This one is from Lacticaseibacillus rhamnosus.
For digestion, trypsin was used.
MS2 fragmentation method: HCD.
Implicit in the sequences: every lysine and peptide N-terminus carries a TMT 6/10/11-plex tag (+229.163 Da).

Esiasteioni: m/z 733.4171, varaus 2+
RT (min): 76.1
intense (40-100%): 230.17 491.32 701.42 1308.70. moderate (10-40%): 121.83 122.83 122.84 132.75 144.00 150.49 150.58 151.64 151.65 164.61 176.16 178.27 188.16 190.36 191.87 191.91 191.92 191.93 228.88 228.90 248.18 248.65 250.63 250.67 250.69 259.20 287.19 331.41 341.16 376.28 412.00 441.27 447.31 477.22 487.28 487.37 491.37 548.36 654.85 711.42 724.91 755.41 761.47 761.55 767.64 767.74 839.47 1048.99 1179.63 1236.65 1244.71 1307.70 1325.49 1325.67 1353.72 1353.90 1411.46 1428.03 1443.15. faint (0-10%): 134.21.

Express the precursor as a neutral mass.
1464.820 Da, from (m/z − 1.00728) × 2.

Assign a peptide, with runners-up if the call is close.
GPGWQYTAK, probability 99%

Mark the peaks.
y1 at 376.28 | y2 at 447.31 | y3 at 548.36 | y4 at 711.42 | y5 at 839.47 | y8 at 1179.63 | b1 at 287.19 | b3 at 441.27 | b5 at 755.41 | a1 at 259.20 | p-NH3++ at 724.91 | intact tag at 230.17

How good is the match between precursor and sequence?
The calculated m/z comes out at 733.4138, for an error of +4.5 ppm.